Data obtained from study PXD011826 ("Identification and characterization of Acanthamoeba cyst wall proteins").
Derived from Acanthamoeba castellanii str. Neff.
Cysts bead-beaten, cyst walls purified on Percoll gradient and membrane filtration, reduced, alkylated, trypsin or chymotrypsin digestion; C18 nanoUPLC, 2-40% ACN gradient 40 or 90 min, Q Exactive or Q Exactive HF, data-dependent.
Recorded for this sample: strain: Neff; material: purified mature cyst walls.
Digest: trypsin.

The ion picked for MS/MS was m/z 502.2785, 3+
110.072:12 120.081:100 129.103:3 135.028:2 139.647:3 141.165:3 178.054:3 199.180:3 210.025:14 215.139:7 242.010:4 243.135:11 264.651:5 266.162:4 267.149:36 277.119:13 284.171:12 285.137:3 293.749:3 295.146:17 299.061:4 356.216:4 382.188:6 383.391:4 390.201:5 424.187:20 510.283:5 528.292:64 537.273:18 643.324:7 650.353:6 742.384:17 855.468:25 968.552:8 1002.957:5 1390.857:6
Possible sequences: {"FFEIILVDPFHK": "99%"}
Formula: C76H109N15O17
Theoretical neutral mass: 1503.8126 Da
Mass error: +0.7 ppm
Explained intensity: 88%
Cleavages seen: 8 of 11
Protein: Ribosomal protein L15 (ACA1_058770, L8GYM5)
Organism: Acanthamoeba castellanii
Neutral mass: 1503.814 Da
Peaks accounted for:
* 120.081 = F immonium
* 528.292 = y_4
* 267.149 = a_2
* 855.468 = y_7
* 424.187 = b_3
* 537.273 = b_4
* 295.146 = b_2
* 742.384 = y_6
* 277.119 = internal FE
* 284.171 = y_2
* 110.072 = H immonium
* 243.135 = internal EI
* 968.552 = y_8
* 643.324 = y_5
* 215.139 = internal EI-CO
* 650.353 = b_5
* 382.188 = internal PFH
* 390.201 = internal FEI
* 510.283 = y_4-H2O
* 264.651 = y_4++
* 266.162 = y_2-H2O
* 356.216 = internal EII
* 285.137 = internal FH
* 129.103 = y_1-H2O